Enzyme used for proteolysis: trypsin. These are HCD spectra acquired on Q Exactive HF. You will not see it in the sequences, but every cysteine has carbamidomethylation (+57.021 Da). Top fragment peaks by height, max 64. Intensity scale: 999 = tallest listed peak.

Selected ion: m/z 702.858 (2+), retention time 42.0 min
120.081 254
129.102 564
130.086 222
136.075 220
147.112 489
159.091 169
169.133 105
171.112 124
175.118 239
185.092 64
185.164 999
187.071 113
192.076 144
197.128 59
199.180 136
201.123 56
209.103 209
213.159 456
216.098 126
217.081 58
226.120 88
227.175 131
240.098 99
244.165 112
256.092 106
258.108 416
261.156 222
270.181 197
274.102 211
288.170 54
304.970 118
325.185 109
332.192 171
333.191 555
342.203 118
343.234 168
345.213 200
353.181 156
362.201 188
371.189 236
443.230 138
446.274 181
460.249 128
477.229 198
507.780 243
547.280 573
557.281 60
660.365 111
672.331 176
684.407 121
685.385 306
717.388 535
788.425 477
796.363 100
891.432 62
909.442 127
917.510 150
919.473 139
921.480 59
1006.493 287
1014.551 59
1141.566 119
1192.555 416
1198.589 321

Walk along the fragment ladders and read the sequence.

With a charge of 2+, the precursor at m/z 702.858 amounts to 1403.701 Da as a neutral molecule.

y series, read from the C-terminus, beginning at water plus a proton (19.018):
y1 147.112: +128.094 = K
y3 332.192: +185.080 = a gap that could be A + N, or G + Q
y4 460.249: +128.057 = Q
y5 547.280: +87.031 = S
y6 660.365: +113.085 = L/I
y7 717.388: +57.023 = G
y8 788.425: +71.037 = A
y9 919.473: +131.048 = M
y10 1006.493: +87.020 = S
y ion 1192.555: +186.062 = a gap that could be W, or A + D, or E + G
What remains between the final y ion and the whole peptide (MH+)? 212.15 = a gap that could be L/I + V

We read the b series from the N-terminus, starting from a proton (1.007):
b2 213.159: +212.152 = a gap that could be L/I + V
b3 270.181: +57.022 = G

The complement of y 1006.493 lies 129.04 from b 270.181: E

These steps get as far as [212.152 Da]GESMAGLSQ[185.080 Da]K, leaving the gaps open. L is written for L/I.

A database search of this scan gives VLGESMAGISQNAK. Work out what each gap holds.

212.152: VL, 212.152 by calculation
185.080: NA, 185.080 by calculation
Its calculated mass is 1403.708 Da, and the precursor gives 1403.701.

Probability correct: 99%
Peak annotations: 129.102 -> y1-H2O, 130.086 -> y1-NH3, 147.112 -> y1, 185.164 -> a2, 201.123 -> y2-NH3, 213.159 -> b2, 256.092 -> GES-H2O internal, 270.181 -> b3, 274.102 -> GES internal, 332.192 -> y3, 460.249 -> y4, 547.280 -> y5, 660.365 -> y6, 717.388 -> y7, 788.425 -> y8, 919.473 -> y9, 1006.493 -> y10, 1192.555 -> y12